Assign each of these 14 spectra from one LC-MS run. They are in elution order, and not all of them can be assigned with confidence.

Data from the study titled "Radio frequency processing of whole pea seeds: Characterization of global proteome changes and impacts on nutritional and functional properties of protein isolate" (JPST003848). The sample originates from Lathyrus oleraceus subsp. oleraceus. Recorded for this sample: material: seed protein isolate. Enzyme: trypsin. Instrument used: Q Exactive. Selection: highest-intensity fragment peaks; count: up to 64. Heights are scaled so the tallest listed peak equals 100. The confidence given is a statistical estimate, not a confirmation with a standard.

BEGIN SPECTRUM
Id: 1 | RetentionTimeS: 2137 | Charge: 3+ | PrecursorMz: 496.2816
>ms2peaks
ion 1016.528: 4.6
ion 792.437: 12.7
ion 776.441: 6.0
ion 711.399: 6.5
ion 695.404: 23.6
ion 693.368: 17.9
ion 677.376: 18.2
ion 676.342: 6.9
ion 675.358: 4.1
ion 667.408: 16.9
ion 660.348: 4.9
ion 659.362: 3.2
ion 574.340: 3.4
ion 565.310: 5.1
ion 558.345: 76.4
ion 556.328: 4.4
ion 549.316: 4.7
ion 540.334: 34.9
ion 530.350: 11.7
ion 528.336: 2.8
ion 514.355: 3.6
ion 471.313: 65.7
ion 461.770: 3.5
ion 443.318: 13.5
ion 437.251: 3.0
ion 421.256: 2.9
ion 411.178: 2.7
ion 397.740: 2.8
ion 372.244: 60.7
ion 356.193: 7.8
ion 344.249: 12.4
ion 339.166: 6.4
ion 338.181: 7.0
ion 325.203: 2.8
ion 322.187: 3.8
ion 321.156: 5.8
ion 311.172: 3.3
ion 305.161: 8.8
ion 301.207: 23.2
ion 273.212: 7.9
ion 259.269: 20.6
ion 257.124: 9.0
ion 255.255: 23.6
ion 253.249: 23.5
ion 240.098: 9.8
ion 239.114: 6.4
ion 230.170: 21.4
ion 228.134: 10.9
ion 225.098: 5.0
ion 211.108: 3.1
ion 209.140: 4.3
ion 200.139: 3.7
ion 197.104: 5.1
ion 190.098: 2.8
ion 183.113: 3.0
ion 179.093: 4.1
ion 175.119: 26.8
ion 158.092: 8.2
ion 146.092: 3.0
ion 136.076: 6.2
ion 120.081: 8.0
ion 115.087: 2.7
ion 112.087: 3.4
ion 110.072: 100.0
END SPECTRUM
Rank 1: unidentified

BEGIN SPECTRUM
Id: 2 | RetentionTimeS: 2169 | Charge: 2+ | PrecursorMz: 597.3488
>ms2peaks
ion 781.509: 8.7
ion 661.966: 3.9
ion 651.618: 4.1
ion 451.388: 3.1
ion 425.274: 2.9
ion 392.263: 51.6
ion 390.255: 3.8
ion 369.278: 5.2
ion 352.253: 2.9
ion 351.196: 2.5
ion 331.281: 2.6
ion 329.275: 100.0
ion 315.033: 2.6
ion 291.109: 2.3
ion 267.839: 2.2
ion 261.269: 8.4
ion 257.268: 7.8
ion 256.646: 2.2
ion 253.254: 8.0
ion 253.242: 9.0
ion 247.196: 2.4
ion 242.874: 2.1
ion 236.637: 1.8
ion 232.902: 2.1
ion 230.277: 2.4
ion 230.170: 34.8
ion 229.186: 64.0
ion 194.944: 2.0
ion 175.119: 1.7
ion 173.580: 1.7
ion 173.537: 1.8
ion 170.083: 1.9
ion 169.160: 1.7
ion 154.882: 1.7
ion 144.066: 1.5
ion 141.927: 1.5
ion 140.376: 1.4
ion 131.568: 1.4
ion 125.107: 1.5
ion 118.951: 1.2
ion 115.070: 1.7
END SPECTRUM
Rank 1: none found

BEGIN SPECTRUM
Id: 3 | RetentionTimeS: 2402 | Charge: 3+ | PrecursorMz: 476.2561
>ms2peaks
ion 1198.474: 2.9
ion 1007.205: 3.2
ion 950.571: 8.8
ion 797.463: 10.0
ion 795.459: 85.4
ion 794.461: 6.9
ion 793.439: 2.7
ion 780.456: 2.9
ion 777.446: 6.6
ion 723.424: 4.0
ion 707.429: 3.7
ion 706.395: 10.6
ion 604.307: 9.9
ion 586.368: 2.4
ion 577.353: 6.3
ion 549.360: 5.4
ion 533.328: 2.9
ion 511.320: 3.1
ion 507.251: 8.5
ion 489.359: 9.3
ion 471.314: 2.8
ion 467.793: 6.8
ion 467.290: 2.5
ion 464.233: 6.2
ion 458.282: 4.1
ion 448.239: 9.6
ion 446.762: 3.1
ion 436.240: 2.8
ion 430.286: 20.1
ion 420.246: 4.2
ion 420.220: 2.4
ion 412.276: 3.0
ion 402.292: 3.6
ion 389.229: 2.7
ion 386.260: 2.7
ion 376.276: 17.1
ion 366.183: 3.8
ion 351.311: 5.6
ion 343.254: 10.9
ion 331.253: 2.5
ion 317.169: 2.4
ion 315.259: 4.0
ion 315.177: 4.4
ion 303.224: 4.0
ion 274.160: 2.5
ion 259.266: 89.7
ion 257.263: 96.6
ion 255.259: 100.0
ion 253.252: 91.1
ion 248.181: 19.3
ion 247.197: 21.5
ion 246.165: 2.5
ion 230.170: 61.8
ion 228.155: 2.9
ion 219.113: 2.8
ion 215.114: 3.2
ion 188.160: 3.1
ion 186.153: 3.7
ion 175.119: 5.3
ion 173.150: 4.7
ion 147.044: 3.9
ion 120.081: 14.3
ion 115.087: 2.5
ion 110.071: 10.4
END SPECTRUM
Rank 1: none found

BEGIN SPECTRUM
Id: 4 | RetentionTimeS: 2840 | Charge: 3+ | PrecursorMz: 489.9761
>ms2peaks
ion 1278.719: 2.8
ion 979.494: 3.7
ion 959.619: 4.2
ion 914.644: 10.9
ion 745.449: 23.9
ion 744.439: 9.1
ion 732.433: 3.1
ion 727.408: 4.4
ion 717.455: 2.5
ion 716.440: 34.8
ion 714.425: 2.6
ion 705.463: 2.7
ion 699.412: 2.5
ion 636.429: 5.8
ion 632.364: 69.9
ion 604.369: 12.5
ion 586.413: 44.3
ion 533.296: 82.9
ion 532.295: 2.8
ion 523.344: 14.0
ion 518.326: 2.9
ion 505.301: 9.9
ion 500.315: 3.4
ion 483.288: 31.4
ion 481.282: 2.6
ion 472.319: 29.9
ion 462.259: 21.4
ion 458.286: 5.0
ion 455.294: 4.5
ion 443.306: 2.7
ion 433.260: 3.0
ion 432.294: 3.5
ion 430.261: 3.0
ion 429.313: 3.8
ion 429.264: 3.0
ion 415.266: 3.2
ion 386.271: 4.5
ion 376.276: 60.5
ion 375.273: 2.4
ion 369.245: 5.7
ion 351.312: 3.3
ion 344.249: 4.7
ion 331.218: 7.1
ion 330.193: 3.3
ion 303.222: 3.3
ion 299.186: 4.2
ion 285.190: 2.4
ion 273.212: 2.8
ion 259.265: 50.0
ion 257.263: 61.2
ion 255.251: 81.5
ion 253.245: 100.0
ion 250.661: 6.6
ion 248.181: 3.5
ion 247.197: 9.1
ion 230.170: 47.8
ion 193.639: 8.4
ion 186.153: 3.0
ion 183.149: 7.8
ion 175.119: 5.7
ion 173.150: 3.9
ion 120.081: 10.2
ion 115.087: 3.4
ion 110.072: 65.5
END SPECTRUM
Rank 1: (+229.16)-TMAVLHPLK(+229.16) (confidence 90%)
Elemental formula: C62[13C]8H120N14[15N]2O15S; Protein's organism: Pisum sativum
Matched peaks: 376.276 is y1 | 586.413 is y3 | 331.218 is b1 | 462.259 is b2 | 533.296 is b3 | 632.364 is b4 | 745.449 is b5 | 705.463 is y4-H2O | 481.282 is b7-H2O²⁺ | 303.222 is a1 | 505.301 is a3 | 604.369 is a4 | 717.455 is a5 | 110.072 is immonium H | 230.170 is cleaved tag

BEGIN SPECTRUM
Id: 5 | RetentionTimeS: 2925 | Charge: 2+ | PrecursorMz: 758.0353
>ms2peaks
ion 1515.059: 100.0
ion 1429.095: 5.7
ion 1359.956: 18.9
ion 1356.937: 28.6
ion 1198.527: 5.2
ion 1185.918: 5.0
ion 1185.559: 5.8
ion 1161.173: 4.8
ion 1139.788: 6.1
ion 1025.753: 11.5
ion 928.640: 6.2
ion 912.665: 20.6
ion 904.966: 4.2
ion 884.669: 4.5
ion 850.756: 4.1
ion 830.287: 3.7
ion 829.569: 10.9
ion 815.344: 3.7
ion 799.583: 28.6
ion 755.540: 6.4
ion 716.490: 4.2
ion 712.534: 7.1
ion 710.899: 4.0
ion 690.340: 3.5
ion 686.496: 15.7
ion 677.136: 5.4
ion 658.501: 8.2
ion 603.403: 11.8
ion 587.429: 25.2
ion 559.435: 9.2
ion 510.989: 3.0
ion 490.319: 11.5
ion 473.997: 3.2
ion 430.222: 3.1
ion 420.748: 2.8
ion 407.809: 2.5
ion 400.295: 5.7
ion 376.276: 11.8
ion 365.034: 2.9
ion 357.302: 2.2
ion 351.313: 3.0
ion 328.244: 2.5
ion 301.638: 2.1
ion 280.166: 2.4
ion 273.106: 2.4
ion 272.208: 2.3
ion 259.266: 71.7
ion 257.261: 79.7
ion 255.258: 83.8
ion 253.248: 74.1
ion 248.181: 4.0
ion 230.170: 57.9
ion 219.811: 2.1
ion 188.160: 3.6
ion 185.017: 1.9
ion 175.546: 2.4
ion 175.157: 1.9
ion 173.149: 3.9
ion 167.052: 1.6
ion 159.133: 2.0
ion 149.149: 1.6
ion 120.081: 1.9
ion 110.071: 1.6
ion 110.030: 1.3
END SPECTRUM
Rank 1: not identified

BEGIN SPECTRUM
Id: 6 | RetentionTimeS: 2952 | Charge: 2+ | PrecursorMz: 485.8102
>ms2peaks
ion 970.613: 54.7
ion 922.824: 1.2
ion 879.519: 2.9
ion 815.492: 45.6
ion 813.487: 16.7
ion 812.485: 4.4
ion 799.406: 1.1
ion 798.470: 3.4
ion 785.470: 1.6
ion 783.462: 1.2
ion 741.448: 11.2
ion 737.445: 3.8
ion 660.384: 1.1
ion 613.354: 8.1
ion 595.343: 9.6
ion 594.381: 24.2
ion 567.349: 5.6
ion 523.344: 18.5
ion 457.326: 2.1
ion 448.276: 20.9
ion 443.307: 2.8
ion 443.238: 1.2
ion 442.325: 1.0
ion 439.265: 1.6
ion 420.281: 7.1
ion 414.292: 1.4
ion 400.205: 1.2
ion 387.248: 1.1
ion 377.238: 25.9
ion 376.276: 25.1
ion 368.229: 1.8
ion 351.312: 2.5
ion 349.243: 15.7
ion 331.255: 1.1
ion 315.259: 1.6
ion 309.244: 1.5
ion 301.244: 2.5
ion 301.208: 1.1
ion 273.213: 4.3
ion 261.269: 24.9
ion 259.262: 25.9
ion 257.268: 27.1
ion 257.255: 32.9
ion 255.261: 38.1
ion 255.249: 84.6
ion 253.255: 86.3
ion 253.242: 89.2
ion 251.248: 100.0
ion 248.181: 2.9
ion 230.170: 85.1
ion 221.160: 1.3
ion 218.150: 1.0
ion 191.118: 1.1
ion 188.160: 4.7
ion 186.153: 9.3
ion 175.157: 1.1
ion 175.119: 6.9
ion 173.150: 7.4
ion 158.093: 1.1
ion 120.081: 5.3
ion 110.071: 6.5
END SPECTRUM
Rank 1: none found

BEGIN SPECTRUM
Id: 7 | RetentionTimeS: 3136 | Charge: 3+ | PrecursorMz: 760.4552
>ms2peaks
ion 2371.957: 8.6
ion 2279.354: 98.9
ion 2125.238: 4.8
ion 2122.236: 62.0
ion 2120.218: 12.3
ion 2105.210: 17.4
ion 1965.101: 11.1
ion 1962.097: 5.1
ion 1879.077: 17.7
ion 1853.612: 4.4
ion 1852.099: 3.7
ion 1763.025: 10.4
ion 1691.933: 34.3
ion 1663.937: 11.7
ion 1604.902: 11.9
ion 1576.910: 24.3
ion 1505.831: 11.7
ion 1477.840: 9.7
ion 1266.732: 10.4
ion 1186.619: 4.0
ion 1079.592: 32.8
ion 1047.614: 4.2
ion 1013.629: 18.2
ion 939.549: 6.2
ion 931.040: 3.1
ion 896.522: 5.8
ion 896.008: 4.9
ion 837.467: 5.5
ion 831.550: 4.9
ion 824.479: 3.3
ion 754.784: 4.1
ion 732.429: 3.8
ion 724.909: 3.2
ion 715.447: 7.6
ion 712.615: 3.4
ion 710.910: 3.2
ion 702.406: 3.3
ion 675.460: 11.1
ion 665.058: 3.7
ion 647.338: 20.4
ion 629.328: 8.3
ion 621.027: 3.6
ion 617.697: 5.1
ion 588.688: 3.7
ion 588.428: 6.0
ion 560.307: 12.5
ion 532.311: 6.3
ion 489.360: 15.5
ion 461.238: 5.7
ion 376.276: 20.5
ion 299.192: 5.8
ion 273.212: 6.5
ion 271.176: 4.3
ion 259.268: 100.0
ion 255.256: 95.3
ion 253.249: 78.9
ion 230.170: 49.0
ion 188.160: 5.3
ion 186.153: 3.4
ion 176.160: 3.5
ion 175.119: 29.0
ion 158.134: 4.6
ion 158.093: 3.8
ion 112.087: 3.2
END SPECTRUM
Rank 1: unidentified

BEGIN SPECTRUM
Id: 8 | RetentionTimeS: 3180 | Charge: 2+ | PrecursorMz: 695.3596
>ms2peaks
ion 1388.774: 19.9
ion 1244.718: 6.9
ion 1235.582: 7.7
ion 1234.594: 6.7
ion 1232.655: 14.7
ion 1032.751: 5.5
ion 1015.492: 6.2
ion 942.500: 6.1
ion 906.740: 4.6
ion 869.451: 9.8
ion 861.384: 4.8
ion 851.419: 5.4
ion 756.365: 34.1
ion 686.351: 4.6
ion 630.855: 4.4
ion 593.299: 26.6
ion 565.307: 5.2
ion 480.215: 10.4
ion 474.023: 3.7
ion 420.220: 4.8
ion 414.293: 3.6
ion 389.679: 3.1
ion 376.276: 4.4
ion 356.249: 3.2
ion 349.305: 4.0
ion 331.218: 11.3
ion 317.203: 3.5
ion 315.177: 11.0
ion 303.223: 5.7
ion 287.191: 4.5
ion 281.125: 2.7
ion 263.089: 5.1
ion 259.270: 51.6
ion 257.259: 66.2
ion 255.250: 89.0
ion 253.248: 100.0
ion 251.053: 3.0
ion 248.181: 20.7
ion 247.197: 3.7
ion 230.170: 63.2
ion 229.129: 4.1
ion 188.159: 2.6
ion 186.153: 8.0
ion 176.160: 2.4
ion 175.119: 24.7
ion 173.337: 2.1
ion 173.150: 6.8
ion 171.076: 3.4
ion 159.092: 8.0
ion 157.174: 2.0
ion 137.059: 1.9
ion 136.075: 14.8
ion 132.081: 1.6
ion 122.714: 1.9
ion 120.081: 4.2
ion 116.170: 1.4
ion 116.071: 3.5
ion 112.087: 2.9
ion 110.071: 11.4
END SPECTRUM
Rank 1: [+229.1629]-TC[+45.9877]LYLTSSAR (confidence 90%)
Matched peaks: 175.119 is y1 | 420.220 is y4 | 331.218 is b1 | 480.215 is b2 | 593.299 is b3 | 756.365 is b4 | 869.451 is b5 | 229.129 is y2-NH3 | 315.177 is y3-H2O | 303.223 is a1 | 565.307 is a3 | 686.351 is p-H2O²⁺ | 112.087 is immonium R-NH3 | 136.075 is immonium Y | 230.170 is cleaved tag

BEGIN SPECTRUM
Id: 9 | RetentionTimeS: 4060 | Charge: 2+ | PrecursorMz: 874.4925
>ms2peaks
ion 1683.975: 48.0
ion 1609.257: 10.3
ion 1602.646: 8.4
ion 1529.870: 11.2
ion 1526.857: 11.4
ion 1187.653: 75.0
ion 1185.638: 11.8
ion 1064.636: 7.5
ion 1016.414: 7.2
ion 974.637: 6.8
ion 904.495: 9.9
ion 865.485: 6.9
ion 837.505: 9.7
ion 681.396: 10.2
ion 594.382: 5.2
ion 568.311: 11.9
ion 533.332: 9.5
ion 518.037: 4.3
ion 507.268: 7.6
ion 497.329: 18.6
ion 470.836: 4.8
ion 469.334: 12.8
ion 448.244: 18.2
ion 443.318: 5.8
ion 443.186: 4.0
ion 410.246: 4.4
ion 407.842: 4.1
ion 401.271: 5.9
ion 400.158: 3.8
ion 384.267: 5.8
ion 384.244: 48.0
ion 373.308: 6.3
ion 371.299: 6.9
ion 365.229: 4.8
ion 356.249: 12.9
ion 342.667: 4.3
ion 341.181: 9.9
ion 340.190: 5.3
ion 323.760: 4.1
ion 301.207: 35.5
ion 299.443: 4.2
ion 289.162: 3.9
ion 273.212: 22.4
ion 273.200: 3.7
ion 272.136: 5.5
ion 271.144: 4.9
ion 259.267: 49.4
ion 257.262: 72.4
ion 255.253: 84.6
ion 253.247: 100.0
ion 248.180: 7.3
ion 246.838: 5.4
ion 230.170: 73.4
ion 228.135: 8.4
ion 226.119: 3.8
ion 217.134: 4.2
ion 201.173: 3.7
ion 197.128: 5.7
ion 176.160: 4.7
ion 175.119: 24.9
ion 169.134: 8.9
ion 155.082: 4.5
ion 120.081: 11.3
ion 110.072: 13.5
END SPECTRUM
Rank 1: (+229.16)-AM(+15.99)LPVSGINIAFNR (confidence 80%); another sequence or form (confidence 20%)
Matched peaks: 175.119 is y1 | 289.162 is y2 | 507.268 is y4 | 904.495 is y8 | 1187.653 is y11 | 301.207 is b1 | 448.244 is b2 | 272.136 is y2-NH3 | 384.244 is b2-CH4SO | 497.329 is b3-CH4SO | 594.382 is b4-CH4SO | 837.505 is b7-CH4SO | 1064.636 is b9-CH4SO | 273.212 is a1 | 533.332 is a3 | 865.485 is p-H2O²⁺ | 341.181 is int(PVSG) | 568.311 is int(PVSGIN) | 120.081 is immonium F | 230.170 is cleaved tag

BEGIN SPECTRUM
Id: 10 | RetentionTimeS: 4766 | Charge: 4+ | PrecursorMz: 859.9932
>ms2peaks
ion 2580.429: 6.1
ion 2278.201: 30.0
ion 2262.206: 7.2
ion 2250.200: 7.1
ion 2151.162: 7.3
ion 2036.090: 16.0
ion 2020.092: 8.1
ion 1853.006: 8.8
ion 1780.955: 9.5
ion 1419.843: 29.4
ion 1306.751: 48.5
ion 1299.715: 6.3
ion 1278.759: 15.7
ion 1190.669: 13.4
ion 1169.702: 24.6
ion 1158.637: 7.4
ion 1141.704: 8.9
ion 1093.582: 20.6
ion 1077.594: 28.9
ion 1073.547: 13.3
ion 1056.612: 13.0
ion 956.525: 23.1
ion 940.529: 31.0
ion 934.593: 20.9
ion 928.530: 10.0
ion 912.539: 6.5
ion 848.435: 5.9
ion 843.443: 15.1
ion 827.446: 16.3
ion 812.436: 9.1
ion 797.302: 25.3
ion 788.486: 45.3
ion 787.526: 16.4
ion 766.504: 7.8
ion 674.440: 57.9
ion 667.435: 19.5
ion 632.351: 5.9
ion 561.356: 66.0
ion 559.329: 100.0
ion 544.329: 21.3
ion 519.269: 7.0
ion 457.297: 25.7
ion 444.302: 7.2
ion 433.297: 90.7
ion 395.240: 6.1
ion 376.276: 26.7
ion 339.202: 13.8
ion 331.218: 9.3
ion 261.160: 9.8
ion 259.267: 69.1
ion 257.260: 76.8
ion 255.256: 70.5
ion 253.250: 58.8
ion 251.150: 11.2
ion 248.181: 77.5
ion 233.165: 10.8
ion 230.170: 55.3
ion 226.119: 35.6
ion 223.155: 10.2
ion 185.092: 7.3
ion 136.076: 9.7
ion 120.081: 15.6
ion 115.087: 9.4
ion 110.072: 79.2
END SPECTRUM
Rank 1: unidentified

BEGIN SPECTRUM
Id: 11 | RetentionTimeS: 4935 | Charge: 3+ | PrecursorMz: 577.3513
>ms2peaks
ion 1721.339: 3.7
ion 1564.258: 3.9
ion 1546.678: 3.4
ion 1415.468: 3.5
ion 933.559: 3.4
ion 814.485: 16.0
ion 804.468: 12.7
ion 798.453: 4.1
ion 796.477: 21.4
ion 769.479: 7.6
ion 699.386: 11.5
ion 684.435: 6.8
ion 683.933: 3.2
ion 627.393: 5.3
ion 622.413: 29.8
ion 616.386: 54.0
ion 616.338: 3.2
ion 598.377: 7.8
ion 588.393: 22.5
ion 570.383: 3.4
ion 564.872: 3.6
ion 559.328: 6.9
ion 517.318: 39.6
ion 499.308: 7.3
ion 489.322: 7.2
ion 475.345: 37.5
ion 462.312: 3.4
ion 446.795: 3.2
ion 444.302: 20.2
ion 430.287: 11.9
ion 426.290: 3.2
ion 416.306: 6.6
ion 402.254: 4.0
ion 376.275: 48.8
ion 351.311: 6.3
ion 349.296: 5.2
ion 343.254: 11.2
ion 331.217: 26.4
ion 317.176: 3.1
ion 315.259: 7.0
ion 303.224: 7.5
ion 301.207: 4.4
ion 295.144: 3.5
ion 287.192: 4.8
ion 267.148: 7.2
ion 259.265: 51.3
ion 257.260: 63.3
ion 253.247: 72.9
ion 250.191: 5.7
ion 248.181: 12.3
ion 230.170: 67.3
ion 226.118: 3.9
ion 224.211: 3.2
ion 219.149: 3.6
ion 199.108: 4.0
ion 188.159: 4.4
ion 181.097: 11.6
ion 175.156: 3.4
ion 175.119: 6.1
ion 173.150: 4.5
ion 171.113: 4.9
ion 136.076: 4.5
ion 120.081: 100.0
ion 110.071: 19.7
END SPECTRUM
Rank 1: (+229.16)-ISSVPTFFFVK(+229.16) (confidence 99%)
Elemental formula: C80[13C]8H134N14[15N]2O19; Protein's organism: Pisum sativum
Matched peaks: 376.275 is y1 | 475.345 is y2 | 622.413 is y3 | 769.479 is y4 | 343.254 is b1 | 430.287 is b2 | 517.318 is b3 | 616.386 is b4 | 814.485 is b6 | 499.308 is b3-H2O | 598.377 is b4-H2O | 796.477 is b6-H2O | 315.259 is a1 | 489.322 is a3 | 588.393 is a4 | 171.113 is int(PT-CO) | 181.097 is int(PT-H2O) | 199.108 is int(PT) | 267.148 is int(FF-CO) | 295.144 is int(FF) | 120.081 is immonium F | 230.170 is cleaved tag

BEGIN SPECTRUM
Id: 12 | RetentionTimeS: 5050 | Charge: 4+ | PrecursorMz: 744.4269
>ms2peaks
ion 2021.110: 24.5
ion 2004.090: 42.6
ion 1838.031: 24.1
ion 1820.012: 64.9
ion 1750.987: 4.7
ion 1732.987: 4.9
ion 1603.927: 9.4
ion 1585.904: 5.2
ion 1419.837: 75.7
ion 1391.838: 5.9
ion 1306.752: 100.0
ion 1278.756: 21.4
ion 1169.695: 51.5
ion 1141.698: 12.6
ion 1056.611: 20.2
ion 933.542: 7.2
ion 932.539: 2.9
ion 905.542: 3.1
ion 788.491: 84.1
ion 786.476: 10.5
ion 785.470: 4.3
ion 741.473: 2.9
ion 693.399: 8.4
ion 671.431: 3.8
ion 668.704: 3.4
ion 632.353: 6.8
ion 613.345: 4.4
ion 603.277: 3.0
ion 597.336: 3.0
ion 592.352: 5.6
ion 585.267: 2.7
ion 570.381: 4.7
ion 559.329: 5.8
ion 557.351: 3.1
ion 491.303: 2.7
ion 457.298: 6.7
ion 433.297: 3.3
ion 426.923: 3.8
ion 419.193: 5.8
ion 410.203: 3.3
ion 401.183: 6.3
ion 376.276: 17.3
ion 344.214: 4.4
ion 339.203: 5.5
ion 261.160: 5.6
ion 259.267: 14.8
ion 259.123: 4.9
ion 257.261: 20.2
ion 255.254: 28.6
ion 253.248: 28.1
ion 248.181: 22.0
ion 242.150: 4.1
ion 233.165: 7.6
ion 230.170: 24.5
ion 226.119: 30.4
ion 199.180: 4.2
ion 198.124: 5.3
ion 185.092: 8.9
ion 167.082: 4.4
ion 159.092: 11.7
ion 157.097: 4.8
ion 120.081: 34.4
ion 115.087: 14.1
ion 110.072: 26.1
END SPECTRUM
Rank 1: not identified

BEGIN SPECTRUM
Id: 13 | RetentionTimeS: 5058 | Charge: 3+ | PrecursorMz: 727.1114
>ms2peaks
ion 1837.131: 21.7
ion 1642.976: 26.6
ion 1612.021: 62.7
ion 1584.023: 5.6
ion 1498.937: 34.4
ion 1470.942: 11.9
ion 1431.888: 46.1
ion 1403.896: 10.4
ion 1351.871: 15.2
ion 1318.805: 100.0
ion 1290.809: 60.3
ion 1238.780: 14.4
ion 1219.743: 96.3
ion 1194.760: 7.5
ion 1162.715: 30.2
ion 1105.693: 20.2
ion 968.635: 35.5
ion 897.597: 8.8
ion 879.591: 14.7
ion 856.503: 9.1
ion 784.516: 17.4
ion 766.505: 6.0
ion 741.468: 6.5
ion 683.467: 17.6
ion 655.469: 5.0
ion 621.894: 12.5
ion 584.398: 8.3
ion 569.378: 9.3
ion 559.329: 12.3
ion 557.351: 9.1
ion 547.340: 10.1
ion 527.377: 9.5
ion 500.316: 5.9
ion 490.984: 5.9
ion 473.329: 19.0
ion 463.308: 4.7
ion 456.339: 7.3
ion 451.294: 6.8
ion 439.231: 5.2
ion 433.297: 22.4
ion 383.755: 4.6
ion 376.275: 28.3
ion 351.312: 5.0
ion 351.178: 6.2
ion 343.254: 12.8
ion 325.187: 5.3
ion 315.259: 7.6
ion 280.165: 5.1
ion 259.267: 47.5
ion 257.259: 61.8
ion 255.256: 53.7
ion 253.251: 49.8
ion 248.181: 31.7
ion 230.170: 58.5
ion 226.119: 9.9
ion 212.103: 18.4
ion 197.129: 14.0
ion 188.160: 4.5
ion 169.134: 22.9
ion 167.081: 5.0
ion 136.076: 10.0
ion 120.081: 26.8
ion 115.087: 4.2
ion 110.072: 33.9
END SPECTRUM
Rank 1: no peptide assigned

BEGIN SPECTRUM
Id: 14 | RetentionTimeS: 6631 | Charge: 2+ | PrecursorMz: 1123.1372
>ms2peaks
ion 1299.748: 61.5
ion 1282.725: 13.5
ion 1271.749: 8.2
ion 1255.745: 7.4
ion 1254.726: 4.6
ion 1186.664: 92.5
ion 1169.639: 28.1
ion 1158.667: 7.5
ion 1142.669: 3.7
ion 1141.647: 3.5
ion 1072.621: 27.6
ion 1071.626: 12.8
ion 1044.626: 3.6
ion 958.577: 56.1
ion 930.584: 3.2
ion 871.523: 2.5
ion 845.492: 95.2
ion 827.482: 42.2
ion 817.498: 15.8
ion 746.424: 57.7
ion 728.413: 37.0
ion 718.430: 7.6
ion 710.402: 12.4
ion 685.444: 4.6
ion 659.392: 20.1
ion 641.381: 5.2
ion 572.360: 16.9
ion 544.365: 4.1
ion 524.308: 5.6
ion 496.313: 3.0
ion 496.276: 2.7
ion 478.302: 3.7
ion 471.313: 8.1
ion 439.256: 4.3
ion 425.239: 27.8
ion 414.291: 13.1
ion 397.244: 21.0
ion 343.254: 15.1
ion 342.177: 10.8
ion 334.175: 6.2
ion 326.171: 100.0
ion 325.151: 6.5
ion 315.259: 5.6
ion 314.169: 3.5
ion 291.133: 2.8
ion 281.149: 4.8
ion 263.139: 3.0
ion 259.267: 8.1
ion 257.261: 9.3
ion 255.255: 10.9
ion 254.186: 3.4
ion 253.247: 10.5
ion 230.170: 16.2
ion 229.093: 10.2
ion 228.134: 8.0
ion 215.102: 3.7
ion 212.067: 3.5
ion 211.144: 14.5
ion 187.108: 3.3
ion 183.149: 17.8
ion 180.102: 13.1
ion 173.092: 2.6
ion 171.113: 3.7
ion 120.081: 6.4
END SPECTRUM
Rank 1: none found